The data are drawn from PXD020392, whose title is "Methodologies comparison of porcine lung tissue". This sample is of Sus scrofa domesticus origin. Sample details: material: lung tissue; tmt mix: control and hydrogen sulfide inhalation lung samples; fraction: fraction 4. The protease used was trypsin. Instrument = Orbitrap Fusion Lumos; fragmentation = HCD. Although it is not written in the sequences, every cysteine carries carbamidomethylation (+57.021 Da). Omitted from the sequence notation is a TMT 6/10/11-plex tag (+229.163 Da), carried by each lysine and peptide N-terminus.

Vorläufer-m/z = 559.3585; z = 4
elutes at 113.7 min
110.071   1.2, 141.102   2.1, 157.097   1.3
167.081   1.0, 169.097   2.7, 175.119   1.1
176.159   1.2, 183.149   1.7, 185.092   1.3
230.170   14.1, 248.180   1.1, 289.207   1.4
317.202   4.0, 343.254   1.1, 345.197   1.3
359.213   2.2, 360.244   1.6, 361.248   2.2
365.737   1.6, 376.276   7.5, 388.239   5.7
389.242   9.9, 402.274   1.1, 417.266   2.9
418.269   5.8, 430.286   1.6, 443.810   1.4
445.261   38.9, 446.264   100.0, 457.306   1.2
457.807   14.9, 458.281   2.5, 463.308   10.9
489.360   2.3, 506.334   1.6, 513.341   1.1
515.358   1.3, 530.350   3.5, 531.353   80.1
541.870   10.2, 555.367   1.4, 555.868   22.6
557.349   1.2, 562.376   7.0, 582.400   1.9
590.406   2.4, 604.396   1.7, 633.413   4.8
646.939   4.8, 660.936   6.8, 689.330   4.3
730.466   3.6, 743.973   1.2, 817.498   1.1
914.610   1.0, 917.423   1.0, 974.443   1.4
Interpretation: EVVKPVPIPSPAVSK
Match confidence: 99%
Alternatives: nothing close
Elemental formula: C96[13C]12H183N20[15N]3O26
Monoisotopic mass: 2233.4018 Da
Error: +1.4 ppm
Source protein: PDZ and LIM domain 5 (PDLIM5, A0A8D0S141)
Residues: 102-116
Measured neutral mass: 2233.405 Da
Peak annotations: {"230.170": "tag ion", "359.213": "b1", "365.737": "y5++", "376.276": "y1", "430.286": "a2", "457.807": "b4++", "458.281": "b2", "463.308": "y2", "506.334": "b5++", "555.868": "b6++", "557.349": "b3", "562.376": "y3", "604.396": "b7++", "633.413": "y4", "660.936": "b8++", "730.466": "y5", "743.973": "b10-H2O++", "817.498": "y6", "914.610": "b4"}